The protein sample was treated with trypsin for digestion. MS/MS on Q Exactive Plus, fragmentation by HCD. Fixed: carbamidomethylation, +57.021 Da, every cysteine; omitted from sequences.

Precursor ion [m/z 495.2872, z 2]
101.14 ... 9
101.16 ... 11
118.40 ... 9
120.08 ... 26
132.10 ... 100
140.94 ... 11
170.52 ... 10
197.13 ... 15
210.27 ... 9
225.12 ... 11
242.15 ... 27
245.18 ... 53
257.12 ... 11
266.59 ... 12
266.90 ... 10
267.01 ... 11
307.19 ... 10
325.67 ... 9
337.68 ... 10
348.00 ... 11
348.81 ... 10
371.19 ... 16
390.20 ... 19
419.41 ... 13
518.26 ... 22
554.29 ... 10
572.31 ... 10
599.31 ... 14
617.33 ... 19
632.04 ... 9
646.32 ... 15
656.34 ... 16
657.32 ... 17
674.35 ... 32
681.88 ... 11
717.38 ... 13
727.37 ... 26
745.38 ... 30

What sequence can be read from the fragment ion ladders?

The 2+ precursor at m/z 495.2872 corresponds to a neutral mass of 988.560 Da.

b series, N-terminal residue first, counted from a proton (1.007):
b2 242.15: +241.14 = tentatively L/I + Q, order unknown
b3 371.19: +129.04 = E
b4 518.26: +147.07 = F
b5 617.33: +99.07 = V
b6 674.35: +57.02 = G
b7 745.38: +71.03 = A
Subtracting water and the last b ion from MH+: 226.18 = a mass that would fit L/I + L/I

The steps fix [241.14]EFVGA[226.18], where a mass stands for residues that they leave open.

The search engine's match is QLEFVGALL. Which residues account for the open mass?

The gap of 241.14 is QL, calculated 241.143.
The gap of 226.18 is LL, calculated 226.168.
Whole peptide: calculated 988.559 Da, measured 988.560.

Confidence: 99%
Peak annotations: immonium F = 120.08, y1 = 132.10, b2-17 = 225.12, b2 = 242.15, y2 = 245.18, b3 = 371.19, int(LEF) = 390.20, b4 = 518.26, b5-18 = 599.31, b5 = 617.33, b6-18 = 656.34, b6-17 = 657.32, b6 = 674.35, b7-18 = 727.37, b7 = 745.38